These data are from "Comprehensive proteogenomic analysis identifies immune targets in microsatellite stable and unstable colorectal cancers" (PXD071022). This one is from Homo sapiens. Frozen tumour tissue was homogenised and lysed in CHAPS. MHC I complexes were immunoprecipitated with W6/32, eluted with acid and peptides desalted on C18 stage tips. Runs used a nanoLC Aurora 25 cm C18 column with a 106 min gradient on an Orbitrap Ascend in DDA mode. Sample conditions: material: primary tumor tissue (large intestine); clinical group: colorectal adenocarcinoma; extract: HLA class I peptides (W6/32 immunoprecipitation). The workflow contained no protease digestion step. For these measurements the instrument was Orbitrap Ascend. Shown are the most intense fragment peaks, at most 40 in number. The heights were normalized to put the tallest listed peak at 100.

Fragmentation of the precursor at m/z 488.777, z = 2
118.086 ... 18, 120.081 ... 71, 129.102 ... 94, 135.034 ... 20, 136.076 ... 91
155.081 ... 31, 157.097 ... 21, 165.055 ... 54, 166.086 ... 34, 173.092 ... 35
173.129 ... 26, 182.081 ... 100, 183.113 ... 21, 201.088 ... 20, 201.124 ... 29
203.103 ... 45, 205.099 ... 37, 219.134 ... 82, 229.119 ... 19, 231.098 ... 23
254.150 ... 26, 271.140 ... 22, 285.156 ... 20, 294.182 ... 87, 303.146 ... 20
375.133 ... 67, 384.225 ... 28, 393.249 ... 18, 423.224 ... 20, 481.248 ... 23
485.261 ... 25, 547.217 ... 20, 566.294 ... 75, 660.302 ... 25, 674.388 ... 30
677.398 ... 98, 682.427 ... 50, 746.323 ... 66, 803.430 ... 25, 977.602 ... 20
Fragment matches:
- y1+ +F, 166.086
- y2+ +K, 294.182
- y3+ +V, 393.249
- y6+ +GNI, 677.398
- b2+ +EA, 201.088
- b6-H2O+, 566.294
- a2+, 173.092
- internal VGN, 271.140
- internal GNI, 285.156
- internal VGNI, 384.225
- Imm-F, 120.081
Candidates:
* EAVGNIVKF - high, 99%
Chemical formula: C45H73N11O13
Matched intensity: 31%
Bond coverage: 5 of 8
Protein: Coatomer subunit gamma-1 (COPG1, Q9Y678)
Position in protein: 799-807
Residues the ladder does not order: E1-A2, G4-I6